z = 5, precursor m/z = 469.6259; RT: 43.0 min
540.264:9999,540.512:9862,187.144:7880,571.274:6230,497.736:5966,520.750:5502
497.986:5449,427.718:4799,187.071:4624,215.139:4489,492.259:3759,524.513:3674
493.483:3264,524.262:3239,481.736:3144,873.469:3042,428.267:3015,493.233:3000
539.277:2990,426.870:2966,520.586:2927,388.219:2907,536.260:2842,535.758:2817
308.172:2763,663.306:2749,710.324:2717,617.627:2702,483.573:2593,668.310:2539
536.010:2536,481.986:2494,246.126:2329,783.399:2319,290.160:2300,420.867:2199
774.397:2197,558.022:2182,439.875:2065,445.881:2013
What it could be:
  DAGLHC[+57.0215]LELGHTGEAGPHAM[+15.9949]VR: high
Mods: carbamidomethylation on C6 and oxidation on M20; Formula: C97H154N32O32S2; Calculated monoisotopic mass: 2343.0848 Da; Error: +3.5 ppm; Matched intensity: 35%; Taxon: Homo sapiens; Neutral mass: 2343.093 Da
Fragment annotation:
187.071 b2
308.172 GLH internal
426.870 y12(3+)
427.718 y8(2+)
445.881 y13(3+)
483.573 y14(3+)
492.259 y4
520.750 y10(2+)
524.262 LHC[+57.0215]L internal
539.277 y11-CH4SO(2+)
571.274 y11(2+)
617.627 y17(3+)
663.306 y18(3+)
668.310 y13(2+)
783.399 y7

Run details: The sample derives from Homo sapiens. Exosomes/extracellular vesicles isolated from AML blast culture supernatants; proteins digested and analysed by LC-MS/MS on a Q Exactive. Experimental condition: material: exosomes (extracellular vesicles) from AML blasts; clinical group: acute myeloid leukemia; method: LC-MS/MS, Q Exactive. Protein cleavage by trypsin. The data were collected using HCD fragmentation.